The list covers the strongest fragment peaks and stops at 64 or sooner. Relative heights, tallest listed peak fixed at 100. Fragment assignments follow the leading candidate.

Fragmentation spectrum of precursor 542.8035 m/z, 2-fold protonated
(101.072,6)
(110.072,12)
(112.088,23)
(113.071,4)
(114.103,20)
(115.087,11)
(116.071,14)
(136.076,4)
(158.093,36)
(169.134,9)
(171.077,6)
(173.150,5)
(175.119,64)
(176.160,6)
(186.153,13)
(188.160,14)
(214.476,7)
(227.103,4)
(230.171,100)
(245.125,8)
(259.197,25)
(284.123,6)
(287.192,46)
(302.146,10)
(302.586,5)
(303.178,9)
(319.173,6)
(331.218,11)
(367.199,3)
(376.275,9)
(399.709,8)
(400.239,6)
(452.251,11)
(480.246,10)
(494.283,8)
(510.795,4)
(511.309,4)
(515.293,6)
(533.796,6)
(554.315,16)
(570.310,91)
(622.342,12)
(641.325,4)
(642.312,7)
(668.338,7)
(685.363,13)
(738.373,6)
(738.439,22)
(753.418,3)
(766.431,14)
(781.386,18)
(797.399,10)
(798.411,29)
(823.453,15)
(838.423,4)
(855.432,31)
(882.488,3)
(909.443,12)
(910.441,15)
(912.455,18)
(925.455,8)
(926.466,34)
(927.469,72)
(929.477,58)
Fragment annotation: 175.119 -> y1 +R, 319.173 -> y3 +GS, 515.293 -> y5 +VP, 798.411 -> y8 +EPG, 399.709 -> y8++, 287.192 -> b1 +(+229.16)-G, 570.310 -> b4 +EPG, 766.431 -> b6 +VP, 823.453 -> b7 +G, 158.093 -> y1-NH3, 245.125 -> y2-NH3, 302.146 -> y3-NH3, 781.386 -> y8-NH3, 259.197 -> a1, 738.439 -> a6, 533.796 -> prec-H2O++, 284.123 -> EPG internal, 112.088 -> Imm-R-NH3, 230.171 -> intact tag
Best hit: (+229.16)-GEPGVPGSR
Assignment confidence: favoured, 75%
Alternatives: (+229.16)-GEPGPVGSR - outside chance, 5%

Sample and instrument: Source organism: Mus musculus. Experimental condition: material: skeletal muscle. Peptides were produced with trypsin as the protease. Instrument | Q Exactive HF.